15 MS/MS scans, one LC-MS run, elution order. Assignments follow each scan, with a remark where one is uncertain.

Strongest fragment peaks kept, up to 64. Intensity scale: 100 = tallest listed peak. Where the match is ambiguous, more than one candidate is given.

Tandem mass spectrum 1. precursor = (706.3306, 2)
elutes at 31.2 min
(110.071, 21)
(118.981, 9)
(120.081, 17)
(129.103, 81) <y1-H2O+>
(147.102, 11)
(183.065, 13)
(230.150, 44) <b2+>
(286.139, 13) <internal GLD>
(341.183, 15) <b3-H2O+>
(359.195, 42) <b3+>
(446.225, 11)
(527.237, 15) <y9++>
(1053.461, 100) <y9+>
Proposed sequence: TKEPGLDSNYC[Carbamidomethyl]K
Certainty: low, 60%

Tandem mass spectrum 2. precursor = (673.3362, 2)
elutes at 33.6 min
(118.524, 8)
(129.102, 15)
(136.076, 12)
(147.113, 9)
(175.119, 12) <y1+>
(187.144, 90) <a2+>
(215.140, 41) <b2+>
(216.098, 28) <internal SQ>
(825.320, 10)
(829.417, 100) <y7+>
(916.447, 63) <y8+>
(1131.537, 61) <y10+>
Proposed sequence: TLSQSPNSNELR
Certainty: high, 90%
Modified residues: none
Share of listed intensity explained: 88%
Bond coverage: 4 of 11
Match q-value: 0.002

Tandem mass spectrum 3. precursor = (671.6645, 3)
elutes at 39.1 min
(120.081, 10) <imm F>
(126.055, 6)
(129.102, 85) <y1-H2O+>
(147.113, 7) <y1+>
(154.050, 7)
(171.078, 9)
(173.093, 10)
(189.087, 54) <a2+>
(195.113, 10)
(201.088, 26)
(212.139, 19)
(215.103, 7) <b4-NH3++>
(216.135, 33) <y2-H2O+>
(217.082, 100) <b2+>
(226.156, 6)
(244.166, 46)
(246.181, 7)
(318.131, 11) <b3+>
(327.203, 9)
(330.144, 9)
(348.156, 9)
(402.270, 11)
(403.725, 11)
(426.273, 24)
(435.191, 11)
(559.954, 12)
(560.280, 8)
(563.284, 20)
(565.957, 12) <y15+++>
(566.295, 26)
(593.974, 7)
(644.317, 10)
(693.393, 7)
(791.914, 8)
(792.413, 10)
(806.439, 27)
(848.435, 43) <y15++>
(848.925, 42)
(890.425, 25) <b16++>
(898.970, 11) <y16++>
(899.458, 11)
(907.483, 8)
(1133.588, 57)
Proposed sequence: DTTKKAMEELVSSPDFSK
Certainty: very low, 30%

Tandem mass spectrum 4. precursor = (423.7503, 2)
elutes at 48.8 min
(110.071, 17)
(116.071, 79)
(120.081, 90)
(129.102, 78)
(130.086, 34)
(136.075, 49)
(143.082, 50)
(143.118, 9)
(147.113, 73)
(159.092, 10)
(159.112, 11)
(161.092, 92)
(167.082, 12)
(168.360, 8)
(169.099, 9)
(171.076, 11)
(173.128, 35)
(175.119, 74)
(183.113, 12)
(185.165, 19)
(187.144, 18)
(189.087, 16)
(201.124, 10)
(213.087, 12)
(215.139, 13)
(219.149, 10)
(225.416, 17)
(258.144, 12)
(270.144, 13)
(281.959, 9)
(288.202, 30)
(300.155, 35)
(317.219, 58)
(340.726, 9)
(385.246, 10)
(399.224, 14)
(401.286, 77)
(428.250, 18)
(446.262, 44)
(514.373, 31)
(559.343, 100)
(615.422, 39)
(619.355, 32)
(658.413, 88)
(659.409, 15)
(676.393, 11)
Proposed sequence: unidentified

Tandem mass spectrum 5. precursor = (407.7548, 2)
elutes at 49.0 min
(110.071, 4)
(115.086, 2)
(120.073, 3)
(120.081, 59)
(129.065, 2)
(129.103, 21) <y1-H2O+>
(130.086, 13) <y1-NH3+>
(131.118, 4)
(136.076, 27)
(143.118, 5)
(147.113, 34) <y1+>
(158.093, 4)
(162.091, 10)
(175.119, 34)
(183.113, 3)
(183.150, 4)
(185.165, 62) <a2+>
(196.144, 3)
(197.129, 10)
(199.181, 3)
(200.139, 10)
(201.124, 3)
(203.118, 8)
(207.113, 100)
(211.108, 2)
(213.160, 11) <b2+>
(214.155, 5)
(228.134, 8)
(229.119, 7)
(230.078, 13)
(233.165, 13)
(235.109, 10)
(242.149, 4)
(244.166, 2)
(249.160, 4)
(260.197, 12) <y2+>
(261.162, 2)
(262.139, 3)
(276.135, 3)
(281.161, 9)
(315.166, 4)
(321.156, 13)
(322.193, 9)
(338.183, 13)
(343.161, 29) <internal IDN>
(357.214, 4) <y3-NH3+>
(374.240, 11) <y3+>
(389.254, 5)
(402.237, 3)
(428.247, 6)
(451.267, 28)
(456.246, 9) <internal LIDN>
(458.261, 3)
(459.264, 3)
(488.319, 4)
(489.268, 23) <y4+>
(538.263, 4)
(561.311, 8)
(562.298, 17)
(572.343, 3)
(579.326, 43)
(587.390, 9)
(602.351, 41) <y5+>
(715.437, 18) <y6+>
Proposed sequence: VLIDNIK
Certainty: very high, 98%
Modified residues: none
Share of listed intensity explained: 34%
Bond coverage: 6 of 6
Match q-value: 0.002

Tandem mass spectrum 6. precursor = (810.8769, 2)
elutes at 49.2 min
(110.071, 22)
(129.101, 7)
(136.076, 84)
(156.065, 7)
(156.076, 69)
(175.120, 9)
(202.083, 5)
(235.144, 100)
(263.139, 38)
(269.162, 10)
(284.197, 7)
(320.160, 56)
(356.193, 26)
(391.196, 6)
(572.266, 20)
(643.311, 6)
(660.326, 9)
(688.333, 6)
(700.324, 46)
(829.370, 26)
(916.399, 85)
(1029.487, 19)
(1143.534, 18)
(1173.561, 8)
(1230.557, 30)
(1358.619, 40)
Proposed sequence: unassigned

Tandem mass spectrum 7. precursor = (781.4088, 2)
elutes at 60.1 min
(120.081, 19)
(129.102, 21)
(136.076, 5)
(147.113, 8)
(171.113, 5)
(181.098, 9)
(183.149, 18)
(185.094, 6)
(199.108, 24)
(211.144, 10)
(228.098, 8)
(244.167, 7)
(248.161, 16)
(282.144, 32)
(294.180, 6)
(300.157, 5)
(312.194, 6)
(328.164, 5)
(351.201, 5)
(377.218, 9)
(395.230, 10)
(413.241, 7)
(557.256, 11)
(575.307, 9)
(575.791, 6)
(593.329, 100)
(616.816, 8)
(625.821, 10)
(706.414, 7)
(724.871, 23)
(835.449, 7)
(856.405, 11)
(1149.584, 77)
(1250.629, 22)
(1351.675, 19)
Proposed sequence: unidentified

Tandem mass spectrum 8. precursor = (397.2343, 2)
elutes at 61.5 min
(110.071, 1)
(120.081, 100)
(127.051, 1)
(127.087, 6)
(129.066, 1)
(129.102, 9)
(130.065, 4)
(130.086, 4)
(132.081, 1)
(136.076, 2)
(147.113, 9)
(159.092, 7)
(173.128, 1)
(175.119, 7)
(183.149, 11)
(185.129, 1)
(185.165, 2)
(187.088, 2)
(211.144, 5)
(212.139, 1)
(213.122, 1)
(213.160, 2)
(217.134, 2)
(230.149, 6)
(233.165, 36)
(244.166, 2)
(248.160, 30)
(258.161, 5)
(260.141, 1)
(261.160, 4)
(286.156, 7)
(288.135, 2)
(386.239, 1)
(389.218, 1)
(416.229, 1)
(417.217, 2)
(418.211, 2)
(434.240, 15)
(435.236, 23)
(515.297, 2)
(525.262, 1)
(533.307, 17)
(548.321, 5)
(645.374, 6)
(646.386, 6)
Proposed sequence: unassigned

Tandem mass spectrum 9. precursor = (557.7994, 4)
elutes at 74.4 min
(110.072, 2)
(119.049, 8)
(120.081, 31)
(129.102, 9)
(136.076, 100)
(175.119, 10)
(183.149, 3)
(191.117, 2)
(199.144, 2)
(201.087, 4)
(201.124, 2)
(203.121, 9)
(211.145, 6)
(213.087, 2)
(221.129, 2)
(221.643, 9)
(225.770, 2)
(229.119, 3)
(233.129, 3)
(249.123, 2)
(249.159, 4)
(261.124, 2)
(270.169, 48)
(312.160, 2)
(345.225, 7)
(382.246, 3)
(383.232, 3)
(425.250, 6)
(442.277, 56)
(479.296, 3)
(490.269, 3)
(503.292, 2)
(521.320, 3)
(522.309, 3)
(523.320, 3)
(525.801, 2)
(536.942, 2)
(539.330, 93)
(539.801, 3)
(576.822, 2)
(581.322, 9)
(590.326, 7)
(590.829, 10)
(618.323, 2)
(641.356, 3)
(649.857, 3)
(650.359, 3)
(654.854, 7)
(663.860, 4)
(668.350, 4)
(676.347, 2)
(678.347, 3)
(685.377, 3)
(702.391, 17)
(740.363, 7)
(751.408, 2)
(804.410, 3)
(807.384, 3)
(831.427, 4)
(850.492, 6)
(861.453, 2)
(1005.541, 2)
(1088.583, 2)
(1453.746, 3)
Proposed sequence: unassigned

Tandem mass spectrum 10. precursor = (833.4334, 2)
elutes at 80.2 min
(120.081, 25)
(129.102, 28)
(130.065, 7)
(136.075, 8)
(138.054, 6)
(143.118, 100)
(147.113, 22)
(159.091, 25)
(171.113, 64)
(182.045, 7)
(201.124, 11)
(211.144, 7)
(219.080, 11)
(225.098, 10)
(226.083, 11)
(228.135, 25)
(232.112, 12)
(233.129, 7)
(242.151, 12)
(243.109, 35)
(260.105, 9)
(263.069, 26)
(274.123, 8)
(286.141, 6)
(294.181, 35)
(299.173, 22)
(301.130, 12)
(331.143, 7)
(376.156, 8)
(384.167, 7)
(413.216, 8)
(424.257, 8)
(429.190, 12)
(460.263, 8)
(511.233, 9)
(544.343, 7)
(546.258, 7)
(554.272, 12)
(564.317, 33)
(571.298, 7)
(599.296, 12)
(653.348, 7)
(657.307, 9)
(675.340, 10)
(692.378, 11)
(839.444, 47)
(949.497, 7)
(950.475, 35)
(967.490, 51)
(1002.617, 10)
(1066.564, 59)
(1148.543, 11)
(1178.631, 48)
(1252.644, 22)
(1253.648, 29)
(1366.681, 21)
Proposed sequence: unassigned

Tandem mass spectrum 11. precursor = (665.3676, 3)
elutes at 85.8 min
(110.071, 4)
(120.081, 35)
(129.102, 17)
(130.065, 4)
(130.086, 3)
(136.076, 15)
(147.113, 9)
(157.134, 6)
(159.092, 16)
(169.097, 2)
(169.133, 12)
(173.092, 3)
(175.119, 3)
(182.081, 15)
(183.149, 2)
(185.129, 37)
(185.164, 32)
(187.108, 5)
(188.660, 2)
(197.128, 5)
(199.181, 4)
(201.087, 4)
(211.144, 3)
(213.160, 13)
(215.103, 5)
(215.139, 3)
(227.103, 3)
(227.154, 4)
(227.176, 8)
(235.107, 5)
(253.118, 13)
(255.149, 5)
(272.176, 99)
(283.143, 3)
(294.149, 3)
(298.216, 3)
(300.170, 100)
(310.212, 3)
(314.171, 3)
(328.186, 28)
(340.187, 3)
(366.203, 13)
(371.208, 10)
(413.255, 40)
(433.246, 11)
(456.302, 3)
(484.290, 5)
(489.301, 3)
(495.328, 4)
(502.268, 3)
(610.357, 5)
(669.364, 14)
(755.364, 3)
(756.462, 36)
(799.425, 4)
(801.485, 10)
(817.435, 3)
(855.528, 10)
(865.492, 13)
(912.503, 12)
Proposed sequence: unknown

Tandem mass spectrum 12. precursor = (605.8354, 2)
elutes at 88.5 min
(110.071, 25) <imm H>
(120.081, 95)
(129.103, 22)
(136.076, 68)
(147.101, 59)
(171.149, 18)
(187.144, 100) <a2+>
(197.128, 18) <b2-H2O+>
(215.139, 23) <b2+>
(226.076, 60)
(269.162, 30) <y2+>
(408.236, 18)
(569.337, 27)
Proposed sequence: TLEAIVDTVHL
Certainty: low, 50%

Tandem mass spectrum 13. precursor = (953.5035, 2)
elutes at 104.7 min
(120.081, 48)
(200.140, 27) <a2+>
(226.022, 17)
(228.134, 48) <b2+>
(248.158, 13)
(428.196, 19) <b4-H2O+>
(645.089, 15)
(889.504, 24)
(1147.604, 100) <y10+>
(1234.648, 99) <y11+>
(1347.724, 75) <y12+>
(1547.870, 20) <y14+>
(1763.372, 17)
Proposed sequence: NIMSILSPGVNYLISER
Certainty: high, 90%
Modified residues: none
Share of listed intensity explained: 74%
Bond coverage: 5 of 16
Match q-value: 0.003

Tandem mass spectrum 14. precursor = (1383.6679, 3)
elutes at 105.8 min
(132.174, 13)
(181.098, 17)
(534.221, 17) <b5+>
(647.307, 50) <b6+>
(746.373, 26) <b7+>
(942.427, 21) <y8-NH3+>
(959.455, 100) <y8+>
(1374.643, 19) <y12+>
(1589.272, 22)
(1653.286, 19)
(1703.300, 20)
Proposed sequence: GDPTYLVVENDGTLATYGINAVC[Carbamidomethyl]THLGC[Carbamidomethyl]VVPWNTAENK
Certainty: low, 60%

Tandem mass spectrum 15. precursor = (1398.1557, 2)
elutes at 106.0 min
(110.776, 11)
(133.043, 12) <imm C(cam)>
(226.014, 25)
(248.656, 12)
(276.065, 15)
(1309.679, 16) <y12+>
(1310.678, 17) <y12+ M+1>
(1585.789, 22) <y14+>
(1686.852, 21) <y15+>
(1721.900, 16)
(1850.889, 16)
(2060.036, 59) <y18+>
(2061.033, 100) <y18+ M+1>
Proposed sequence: AFC[Carbamidomethyl]DLEPIYTFEGTYDINTLVTGR
Certainty: low, 60%

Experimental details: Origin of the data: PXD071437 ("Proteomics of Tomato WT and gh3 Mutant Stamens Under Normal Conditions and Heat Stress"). Source species: Solanum lycopersicum. Sample conditions: strain: Micro-Tom; material: stamens from 10 mm floral buds. The proteins underwent trypsin digestion. Spectra from Q Exactive.